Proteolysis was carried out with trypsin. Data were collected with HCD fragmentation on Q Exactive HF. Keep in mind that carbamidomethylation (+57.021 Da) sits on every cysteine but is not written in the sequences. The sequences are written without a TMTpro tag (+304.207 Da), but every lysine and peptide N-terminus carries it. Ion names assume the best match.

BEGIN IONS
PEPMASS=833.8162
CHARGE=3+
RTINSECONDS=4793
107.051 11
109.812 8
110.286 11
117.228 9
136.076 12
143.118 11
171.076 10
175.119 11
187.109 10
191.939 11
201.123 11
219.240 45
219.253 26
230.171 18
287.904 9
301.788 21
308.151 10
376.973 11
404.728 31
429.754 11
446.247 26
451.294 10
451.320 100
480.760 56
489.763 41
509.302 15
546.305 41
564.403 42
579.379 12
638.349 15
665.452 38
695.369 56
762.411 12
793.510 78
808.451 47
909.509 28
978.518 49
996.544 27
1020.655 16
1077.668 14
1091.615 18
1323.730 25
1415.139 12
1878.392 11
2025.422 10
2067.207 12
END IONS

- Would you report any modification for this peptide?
  No.

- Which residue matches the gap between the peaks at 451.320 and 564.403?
  The spacing comes out at 113.083. That corresponds to leucine or isoleucine (L/I), residue mass 113.084.

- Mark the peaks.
  y1 451.320 | y2 564.403 | y3 665.452 | y5 793.510 | y8 1020.655 | y9 1077.668 | b2 509.302 | b3 638.349 | b4 695.369 | b5 808.451 | b6 909.509 | b7 996.544 | b10 1323.730 | b7-18 978.518 | b8-18 1091.615 | internal SL 201.123

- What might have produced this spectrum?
  1) GFEGLTSLVDVGGGIGATLK (99%)

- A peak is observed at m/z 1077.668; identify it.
  Peak m/z 1077.668 -> y9: the last 9 residues (GGGIGATLK), charge 1+.